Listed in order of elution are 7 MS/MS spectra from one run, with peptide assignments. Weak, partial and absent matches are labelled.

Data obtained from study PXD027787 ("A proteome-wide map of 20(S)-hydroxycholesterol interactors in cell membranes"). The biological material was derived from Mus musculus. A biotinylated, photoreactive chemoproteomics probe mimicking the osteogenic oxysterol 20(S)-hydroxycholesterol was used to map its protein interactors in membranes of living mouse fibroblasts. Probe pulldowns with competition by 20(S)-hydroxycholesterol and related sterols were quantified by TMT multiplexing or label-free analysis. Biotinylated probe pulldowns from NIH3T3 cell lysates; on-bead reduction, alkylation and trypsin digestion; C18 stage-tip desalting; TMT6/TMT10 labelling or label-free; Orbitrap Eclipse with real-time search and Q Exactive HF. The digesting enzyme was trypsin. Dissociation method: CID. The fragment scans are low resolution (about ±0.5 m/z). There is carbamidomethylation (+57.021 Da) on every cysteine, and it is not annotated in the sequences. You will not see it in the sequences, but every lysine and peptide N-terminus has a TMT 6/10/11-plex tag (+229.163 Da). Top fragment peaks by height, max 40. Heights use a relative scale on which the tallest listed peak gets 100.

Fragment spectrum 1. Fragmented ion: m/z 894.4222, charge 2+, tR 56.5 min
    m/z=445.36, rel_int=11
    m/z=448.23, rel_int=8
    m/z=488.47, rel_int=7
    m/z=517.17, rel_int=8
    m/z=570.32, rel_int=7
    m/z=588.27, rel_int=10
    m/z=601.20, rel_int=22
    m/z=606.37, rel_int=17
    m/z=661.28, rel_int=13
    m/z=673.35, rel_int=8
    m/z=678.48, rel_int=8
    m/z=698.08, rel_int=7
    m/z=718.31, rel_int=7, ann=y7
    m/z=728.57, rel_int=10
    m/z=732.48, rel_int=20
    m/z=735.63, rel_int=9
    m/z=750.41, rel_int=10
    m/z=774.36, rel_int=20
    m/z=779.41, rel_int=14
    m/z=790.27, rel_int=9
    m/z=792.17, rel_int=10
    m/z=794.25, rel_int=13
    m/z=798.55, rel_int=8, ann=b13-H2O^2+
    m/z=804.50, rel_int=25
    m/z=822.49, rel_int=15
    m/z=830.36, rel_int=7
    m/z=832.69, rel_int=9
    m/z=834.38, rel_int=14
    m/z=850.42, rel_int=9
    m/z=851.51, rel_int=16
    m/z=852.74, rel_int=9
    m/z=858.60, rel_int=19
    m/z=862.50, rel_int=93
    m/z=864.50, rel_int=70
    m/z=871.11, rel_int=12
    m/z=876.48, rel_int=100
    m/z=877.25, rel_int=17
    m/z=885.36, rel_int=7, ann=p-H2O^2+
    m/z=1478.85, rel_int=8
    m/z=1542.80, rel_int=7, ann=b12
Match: HEAPM[Oxidation]QMASAQDAR
Confidence: 40%
Other candidates: HEAPMQM[Oxidation]ASAQDAR [20%]
Same sequence; the site is what is uncertain.
Neutral mass: 1786.830 Da

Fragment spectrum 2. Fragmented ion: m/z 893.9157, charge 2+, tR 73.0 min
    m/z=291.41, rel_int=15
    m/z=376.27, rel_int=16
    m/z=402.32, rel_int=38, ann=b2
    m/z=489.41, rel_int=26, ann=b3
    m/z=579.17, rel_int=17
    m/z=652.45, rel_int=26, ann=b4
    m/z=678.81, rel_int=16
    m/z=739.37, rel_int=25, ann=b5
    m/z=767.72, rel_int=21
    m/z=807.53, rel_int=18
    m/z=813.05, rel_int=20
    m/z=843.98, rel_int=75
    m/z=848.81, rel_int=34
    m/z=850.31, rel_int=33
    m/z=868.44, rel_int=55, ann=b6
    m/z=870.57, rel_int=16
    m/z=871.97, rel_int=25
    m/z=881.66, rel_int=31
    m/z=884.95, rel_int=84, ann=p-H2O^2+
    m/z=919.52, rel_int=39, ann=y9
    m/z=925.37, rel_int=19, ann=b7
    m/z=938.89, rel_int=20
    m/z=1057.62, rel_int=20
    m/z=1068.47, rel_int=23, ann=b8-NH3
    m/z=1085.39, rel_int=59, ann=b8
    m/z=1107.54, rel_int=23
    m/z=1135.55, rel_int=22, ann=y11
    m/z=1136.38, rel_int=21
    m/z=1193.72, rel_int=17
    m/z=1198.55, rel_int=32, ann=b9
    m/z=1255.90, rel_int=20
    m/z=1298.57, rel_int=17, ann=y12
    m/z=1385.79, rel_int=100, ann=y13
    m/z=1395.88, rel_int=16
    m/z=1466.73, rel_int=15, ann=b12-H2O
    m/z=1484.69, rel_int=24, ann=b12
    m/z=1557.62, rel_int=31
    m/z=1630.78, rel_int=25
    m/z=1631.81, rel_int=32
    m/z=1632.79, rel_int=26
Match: GDSYSEGCLGQTGAR
Confidence: 99%
Cleavages seen: 9 of 14
Neutral mass: 1785.817 Da

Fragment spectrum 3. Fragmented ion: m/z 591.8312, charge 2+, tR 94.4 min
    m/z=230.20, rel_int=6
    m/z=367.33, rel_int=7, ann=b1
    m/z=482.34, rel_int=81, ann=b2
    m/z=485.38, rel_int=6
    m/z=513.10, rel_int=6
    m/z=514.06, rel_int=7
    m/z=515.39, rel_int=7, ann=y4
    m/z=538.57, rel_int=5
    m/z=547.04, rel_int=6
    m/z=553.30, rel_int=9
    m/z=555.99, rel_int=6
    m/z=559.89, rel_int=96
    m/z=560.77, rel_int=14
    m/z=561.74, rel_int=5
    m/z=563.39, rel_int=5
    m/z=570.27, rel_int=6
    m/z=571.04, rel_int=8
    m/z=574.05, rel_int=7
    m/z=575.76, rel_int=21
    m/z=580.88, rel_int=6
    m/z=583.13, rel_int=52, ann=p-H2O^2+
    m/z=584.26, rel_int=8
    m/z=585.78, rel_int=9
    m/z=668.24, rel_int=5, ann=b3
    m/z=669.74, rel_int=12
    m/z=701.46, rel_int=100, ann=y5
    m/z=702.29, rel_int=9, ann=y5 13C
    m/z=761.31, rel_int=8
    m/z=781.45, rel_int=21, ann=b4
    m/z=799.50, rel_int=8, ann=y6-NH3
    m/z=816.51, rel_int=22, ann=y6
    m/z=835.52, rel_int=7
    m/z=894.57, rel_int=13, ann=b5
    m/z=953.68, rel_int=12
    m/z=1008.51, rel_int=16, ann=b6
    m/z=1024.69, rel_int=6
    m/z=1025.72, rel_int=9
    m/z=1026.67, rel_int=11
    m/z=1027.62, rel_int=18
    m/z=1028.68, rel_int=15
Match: HDWIINR
Confidence: 99%
Cleavages seen: 6 of 6
Neutral mass: 1181.648 Da

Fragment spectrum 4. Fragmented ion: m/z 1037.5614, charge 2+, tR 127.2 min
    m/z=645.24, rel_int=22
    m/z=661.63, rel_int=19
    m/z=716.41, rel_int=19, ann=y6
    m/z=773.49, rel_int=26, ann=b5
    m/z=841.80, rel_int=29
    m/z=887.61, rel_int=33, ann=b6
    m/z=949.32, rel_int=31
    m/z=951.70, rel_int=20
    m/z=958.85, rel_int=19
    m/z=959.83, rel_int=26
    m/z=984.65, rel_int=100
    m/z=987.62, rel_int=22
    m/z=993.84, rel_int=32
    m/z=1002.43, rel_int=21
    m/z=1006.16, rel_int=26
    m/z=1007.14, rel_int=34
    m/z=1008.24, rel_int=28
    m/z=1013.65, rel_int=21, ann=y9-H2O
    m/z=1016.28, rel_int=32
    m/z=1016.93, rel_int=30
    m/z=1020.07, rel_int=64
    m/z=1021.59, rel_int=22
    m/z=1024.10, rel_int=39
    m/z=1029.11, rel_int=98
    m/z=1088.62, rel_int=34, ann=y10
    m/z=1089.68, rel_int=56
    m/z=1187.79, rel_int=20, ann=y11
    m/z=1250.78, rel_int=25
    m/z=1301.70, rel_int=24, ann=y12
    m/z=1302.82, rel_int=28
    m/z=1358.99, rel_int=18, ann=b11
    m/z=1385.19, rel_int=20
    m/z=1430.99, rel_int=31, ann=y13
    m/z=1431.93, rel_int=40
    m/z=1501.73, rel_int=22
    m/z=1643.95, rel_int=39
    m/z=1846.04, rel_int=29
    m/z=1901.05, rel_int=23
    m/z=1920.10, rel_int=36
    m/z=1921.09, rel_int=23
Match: TTIVENVGSVEGLAYHR
Confidence: 90%
Cleavages seen: 5 of 16
Neutral mass: 2073.108 Da

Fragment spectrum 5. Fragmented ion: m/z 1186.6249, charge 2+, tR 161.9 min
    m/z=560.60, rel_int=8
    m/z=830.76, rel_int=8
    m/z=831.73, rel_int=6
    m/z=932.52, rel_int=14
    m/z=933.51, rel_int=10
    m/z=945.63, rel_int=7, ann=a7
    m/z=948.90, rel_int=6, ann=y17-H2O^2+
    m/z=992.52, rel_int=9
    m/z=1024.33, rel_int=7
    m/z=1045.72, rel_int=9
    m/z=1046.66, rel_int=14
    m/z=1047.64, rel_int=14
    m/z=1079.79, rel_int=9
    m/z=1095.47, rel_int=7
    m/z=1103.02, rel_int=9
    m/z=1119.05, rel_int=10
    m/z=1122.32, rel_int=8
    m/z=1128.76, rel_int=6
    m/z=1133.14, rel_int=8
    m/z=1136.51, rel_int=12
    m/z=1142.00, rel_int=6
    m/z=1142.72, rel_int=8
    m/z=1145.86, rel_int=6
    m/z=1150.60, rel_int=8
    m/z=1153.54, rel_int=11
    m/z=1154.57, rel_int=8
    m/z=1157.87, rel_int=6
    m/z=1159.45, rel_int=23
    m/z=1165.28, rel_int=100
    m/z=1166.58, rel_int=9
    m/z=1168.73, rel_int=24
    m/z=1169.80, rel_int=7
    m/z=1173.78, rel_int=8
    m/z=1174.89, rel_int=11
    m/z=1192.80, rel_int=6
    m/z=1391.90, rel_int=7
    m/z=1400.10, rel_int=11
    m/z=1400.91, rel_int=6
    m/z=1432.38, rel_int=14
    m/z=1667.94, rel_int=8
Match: LDSDISLEIQAPLEDEVTR
Confidence: 60%
Neutral mass: 2371.235 Da

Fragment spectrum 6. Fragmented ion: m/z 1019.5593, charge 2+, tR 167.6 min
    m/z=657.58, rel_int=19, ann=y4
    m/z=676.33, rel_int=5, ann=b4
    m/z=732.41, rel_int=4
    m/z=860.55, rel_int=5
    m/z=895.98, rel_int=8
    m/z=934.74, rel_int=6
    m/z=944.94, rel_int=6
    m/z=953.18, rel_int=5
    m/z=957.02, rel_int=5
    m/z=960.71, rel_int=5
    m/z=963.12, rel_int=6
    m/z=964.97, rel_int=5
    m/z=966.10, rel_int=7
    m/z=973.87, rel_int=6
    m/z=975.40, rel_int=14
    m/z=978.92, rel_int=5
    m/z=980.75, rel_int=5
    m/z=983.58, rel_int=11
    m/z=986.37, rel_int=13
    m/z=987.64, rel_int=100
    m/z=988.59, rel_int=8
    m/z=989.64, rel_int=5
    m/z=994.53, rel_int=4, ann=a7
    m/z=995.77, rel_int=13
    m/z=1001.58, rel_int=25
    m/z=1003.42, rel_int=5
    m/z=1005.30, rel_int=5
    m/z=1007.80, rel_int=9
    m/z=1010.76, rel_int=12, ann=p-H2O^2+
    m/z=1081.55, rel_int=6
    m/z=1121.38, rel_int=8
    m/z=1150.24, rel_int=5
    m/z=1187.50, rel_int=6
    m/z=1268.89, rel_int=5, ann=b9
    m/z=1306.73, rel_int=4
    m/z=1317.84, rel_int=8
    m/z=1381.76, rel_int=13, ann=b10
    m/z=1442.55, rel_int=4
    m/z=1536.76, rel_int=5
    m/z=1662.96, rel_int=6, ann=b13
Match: FGLEGCEVM[Oxidation]IPALK
Confidence: 90%
Cleavages seen: 4 of 13
Neutral mass: 2037.104 Da

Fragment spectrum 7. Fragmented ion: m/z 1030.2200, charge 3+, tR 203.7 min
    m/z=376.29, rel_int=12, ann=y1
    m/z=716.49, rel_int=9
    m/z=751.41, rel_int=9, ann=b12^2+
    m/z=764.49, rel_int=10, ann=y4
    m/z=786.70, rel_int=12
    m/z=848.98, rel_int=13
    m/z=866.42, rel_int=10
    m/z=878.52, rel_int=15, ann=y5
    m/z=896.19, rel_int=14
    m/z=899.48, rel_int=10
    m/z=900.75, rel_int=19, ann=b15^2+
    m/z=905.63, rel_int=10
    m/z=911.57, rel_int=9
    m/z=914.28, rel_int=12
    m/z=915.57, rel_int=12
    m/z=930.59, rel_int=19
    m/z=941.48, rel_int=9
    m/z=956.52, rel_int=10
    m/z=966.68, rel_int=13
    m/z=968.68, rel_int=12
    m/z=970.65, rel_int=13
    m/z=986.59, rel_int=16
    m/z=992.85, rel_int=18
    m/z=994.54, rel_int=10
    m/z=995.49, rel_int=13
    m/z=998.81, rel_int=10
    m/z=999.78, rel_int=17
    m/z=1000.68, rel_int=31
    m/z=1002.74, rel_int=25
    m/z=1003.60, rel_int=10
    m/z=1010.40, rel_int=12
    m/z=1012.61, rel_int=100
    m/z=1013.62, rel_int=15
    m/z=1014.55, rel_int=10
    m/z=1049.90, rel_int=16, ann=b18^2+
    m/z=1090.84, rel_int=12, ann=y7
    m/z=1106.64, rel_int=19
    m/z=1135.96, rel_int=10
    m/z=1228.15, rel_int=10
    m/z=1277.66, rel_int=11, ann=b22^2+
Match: IATLDM[Oxidation]PSDQIAANLQAVINEVCK
Confidence: 60%
Neutral mass: 3087.638 Da